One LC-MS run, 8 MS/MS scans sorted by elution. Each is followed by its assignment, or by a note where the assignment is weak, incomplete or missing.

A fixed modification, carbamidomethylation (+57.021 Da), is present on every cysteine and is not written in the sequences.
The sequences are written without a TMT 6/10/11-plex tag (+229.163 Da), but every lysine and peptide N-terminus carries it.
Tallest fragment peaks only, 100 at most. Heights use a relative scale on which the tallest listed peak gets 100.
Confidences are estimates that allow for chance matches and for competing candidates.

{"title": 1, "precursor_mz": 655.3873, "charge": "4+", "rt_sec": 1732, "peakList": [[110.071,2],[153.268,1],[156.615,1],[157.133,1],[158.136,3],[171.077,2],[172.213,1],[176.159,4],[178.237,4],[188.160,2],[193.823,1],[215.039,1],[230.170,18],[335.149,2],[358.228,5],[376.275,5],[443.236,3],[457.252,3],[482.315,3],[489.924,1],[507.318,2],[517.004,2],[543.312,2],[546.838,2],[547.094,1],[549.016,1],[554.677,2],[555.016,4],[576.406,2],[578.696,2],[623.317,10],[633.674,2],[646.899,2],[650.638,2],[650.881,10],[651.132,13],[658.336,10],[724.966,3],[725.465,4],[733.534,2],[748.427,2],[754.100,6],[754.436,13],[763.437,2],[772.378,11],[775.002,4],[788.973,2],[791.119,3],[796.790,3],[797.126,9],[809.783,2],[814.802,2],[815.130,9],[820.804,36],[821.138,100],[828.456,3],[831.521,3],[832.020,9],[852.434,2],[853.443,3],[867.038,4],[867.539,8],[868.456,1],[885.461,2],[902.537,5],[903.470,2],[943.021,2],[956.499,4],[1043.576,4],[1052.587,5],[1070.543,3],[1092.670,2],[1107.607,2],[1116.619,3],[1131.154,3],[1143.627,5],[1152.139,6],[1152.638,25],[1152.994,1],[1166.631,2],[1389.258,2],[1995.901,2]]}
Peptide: QGQDNLANVKETEKK, 0.99
Backbone bonds with an ion: 12 of 14; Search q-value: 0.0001; Protein: Endoplasmic reticulum resident protein 29 (ERP29, A0ABI8AEB0)
Assignments: whole tag = 230.170, b1 = 358.228, y1 = 376.275, y4++ = 482.315, y7+++ = 517.004, b3 = 543.312, y5++ = 546.838, y8+++ = 555.016, y9+++ = 578.696, parent-H2O++++ = 650.881, parent-NH3++++ = 651.132, b4 = 658.336, y6++ = 725.465, y2 = 733.534, b14+++ = 748.427, y14+++ = 754.436, b5 = 772.378, y7++ = 775.002, b11++ = 828.456, y8++ = 832.020, y9++ = 867.539, b6 = 885.461, b7 = 956.499, b8 = 1070.543, y5 = 1092.670, y14++ = 1131.154

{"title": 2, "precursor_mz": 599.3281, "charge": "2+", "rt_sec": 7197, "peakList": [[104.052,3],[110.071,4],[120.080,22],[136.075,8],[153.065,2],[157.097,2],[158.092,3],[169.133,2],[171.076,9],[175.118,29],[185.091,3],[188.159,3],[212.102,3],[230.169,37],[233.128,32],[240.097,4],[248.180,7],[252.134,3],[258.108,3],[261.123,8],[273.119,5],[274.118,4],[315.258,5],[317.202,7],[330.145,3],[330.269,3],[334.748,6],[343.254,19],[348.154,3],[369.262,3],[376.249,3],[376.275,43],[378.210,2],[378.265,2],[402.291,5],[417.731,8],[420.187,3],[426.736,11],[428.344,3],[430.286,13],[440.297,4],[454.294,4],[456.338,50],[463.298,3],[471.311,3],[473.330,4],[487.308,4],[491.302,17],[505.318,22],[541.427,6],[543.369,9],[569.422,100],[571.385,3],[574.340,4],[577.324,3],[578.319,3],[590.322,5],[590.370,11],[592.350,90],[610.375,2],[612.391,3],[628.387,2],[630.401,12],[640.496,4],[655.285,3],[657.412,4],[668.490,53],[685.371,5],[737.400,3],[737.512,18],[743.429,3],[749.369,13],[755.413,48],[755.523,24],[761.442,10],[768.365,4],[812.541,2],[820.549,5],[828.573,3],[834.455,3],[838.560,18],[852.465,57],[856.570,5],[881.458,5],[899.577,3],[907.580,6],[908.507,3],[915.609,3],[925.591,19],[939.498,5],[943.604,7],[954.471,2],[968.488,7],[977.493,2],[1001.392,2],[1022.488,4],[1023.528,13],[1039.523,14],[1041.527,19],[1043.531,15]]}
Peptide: SIISMFDR, 0.90
Backbone bonds with an ion: 7 of 7; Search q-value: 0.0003; Protein: EF-hand domain-containing protein (ABHD5, A0ABI7VPQ4)
Assignments: imm(M) = 104.052, imm(F) = 120.080, y1-NH3 = 158.092, y1 = 175.118, whole tag = 230.169, y2-NH3 = 273.119, b1 = 317.202, a2 = 402.291, y3-NH3 = 420.187, b2 = 430.286, b3 = 543.369, parent-H2O++ = 590.322, b4-H2O = 612.391, b4 = 630.401, y5 = 655.285, b5-H2O = 743.429, b5 = 761.442, y6 = 768.365, y7 = 881.458, b6 = 908.507, b7 = 1023.528

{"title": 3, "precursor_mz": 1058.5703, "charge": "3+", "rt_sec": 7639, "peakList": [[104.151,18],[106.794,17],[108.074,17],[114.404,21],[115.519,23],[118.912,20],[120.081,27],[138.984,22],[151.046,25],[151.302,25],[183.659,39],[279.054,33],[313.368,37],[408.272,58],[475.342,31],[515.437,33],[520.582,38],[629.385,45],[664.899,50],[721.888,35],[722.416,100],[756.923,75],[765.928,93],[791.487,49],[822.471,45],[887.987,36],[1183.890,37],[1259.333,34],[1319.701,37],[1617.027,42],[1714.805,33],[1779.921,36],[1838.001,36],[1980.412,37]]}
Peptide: LKDLNSQADSLMTSSAFDTSQVK, 0.90
Backbone bonds with an ion: 9 of 22; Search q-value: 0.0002; Protein: Spectrin alpha, non-erythrocytic 1 (SPTAN1, A0ABI8AFI9)
Assignments: imm(F) = 120.081, b3++ = 408.272, y2 = 475.342, b7++ = 629.385, b8++ = 664.899, b9++ = 722.416, b10-H2O++ = 756.923, b10++ = 765.928, y5 = 791.487, b11++ = 822.471, b12++ = 887.987

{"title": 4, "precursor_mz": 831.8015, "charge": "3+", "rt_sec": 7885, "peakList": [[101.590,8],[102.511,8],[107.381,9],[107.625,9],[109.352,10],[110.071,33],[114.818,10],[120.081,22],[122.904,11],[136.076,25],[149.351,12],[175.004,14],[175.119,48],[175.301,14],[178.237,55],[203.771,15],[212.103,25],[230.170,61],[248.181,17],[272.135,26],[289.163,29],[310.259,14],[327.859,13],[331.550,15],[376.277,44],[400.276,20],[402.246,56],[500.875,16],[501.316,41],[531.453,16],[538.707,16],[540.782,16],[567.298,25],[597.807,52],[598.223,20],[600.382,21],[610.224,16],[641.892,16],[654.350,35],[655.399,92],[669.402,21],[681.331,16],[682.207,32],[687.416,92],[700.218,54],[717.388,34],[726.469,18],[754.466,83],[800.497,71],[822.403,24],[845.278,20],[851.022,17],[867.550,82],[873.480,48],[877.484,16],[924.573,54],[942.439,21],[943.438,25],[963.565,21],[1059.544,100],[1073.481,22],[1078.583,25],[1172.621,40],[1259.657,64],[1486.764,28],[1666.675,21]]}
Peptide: VAPSAVLGPNVSIGEGVTVGEGVR, 0.90
Backbone bonds with an ion: 11 of 23; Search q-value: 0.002; Protein: GDP-mannose pyrophosphorylase A (GMPPA, A0ABI7ZGH5)
Assignments: y1 = 175.119, whole tag = 230.170, b2 = 400.276, b5 = 655.399, y7 = 717.388, a6 = 726.469, b6 = 754.466, b7 = 867.550, y9 = 873.480, b8 = 924.573, y11 = 1059.544, y12 = 1172.621, y13 = 1259.657

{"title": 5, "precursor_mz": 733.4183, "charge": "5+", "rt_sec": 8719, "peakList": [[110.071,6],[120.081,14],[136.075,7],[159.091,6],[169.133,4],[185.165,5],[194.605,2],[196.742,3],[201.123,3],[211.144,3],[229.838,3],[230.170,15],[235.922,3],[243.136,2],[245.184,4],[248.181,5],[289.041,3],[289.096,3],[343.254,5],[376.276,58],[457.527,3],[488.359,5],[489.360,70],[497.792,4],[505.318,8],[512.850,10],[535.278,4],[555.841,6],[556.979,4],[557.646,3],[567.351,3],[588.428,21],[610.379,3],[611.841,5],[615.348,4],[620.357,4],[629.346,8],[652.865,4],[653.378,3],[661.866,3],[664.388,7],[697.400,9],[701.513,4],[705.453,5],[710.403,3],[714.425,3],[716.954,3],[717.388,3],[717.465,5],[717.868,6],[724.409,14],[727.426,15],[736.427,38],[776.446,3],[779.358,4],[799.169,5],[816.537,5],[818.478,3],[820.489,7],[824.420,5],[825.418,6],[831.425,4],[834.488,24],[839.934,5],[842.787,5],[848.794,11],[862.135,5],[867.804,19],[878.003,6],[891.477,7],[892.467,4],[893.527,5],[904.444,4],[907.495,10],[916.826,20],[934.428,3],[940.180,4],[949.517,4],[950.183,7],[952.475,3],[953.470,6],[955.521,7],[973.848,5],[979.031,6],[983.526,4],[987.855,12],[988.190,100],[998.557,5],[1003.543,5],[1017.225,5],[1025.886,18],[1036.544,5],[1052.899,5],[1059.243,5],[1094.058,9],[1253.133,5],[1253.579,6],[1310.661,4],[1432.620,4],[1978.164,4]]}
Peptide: IDGNLVIRPYTPVSSDDDKGFVDLVIK, 0.99
Backbone bonds with an ion: 17 of 26; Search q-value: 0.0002
Assignments: imm(F) = 120.081, imm(Y) = 136.075, whole tag = 230.170, y2++ = 245.184, b1 = 343.254, y1 = 376.276, y2 = 489.360, b8++ = 555.841, y3 = 588.428, b4 = 629.346, y4 = 701.513, b11-H2O++ = 727.426, b11++ = 736.427, b12-NH3++ = 776.446, y5 = 816.537, b13++ = 834.488, b19+++ = 848.794, b20+++ = 867.804, b14++ = 878.003, b21+++ = 916.826, b16++ = 979.031, b23+++ = 988.190, y14++ = 998.557, b24+++ = 1025.886, b17++ = 1036.544, b18++ = 1094.058

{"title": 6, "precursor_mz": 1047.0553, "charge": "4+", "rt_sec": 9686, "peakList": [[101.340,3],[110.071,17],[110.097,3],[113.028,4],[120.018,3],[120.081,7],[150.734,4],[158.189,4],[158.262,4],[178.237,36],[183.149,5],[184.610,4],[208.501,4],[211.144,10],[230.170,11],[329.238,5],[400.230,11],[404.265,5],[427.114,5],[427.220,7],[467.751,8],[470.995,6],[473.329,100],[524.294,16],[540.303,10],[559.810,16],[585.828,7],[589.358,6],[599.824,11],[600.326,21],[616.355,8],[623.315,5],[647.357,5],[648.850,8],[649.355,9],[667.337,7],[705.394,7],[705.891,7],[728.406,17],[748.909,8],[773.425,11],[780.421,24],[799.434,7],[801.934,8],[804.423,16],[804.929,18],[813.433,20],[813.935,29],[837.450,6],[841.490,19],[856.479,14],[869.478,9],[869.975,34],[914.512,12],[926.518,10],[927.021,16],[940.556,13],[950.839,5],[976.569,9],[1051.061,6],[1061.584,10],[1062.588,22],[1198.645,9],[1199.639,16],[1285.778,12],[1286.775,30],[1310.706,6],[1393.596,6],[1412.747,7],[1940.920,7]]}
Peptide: QHDGLPGLAIQWGAVGDVGIVLESMGSNDVVIGGTLPQR, 0.90
Backbone bonds with an ion: 15 of 38; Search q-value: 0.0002; Protein: Fatty acid synthase (FASN, A0ABI7YDG3)
Assignments: imm(H) = 110.071, whole tag = 230.170, y3 = 400.230, b7++ = 467.751, b8++ = 524.294, b9++ = 559.810, b10++ = 616.355, b4 = 667.337, y7 = 728.406, b12++ = 773.425, b5 = 780.421, b13++ = 801.934, b14++ = 837.450, y8 = 841.490, y9 = 940.556, b19++ = 1051.061, y14 = 1412.747

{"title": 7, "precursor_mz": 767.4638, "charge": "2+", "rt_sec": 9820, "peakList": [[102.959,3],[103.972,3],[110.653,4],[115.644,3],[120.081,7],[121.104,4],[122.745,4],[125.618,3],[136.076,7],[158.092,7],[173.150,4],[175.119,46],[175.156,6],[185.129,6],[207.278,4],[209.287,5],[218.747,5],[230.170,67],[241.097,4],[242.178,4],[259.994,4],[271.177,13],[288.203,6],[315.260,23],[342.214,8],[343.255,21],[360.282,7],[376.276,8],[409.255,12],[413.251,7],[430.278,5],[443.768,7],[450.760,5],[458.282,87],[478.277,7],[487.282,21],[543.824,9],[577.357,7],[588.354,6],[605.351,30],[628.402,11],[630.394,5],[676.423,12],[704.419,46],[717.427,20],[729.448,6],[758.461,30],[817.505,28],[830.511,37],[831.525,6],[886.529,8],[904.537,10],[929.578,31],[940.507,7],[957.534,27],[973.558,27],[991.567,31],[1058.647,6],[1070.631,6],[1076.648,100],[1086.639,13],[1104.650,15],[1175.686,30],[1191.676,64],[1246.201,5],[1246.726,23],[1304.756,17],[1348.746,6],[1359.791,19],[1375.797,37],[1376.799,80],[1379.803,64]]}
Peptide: LDFVLSSLAALR, 0.99
Backbone bonds with an ion: 11 of 11; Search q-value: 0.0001; Protein: Regulator of microtubule dynamics protein 3 (RMDN3, A0ABI7XJ25)
Assignments: imm(F) = 120.081, y1-NH3 = 158.092, y1 = 175.119, int LA = 185.129, whole tag = 230.170, y2-NH3 = 271.177, y2 = 288.203, a1 = 315.260, y3-NH3 = 342.214, b1 = 343.255, y4-NH3 = 413.251, y4 = 430.278, b2 = 458.282, a3 = 577.357, b3 = 605.351, y6 = 630.394, a4 = 676.423, b4 = 704.419, y7 = 717.427, parent-H2O++ = 758.461, b5 = 817.505, y8 = 830.511, b6-H2O = 886.529, b6 = 904.537, y9 = 929.578, b7-H2O = 973.558, b7 = 991.567, y10 = 1076.648, b8-H2O = 1086.639, b8 = 1104.650, b9 = 1175.686, y11 = 1191.676, b10 = 1246.726

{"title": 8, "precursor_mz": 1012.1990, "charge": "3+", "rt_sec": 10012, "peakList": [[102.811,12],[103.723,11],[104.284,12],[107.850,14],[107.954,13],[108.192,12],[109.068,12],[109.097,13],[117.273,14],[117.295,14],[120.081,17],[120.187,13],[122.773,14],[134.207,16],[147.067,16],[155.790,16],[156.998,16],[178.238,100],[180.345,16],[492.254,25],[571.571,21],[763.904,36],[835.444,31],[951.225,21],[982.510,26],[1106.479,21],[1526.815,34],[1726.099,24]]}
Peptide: MMFPVFLGEQVPPETLASTLAELER, 0.60
Assignments: imm(F) = 120.081, b2 = 492.254, y14++ = 763.904, b5 = 835.444, b6 = 982.510, y14 = 1526.815

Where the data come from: Organism: Felis catus. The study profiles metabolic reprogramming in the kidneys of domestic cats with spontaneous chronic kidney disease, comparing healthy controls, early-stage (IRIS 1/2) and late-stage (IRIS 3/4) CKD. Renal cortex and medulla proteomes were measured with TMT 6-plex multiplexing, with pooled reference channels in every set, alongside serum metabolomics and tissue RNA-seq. Recorded for this sample: material: kidney medulla. Protein digestion was performed with trypsin. MS instrument: Orbitrap Fusion Lumos.